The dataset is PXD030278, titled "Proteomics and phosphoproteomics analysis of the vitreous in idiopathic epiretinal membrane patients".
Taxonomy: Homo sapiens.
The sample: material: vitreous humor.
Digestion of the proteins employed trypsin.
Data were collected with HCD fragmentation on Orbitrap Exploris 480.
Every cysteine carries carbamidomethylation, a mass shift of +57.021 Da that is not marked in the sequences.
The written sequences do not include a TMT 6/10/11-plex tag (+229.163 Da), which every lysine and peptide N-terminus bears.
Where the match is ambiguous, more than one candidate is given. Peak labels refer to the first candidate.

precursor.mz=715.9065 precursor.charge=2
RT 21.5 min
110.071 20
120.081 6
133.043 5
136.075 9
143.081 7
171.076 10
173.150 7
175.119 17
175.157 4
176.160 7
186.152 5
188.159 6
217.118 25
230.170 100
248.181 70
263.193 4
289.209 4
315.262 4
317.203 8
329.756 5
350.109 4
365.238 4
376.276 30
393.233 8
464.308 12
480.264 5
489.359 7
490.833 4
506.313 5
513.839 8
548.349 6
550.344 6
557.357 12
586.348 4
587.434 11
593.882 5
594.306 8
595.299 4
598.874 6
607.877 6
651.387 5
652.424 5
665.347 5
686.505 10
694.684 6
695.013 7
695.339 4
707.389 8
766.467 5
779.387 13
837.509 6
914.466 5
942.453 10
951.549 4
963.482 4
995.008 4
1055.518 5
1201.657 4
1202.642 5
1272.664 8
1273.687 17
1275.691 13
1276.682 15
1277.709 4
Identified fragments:
376.276: y1 +K
489.359: y2 +I
652.424: y3 +Y
766.467: y4 +N
837.509: y5 +A
951.549: y6 +N
317.203: b1 +S
480.264: b2 +Y
594.306: b3 +N
665.347: b4 +A
779.387: b5 +N
942.453: b6 +Y
289.209: a1
707.389: prec-NH3(2+)
136.075: Y immonium
230.170: cleaved tag
Best candidate: SYNANYIK (prob. 0.99)
Mass error: +0.9 ppm | Intensity explained: 35% | Bond coverage: 7 of 7 | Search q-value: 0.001 | Precursor neutral mass: 1429.798 Da | Residues whose order the peaks leave open: none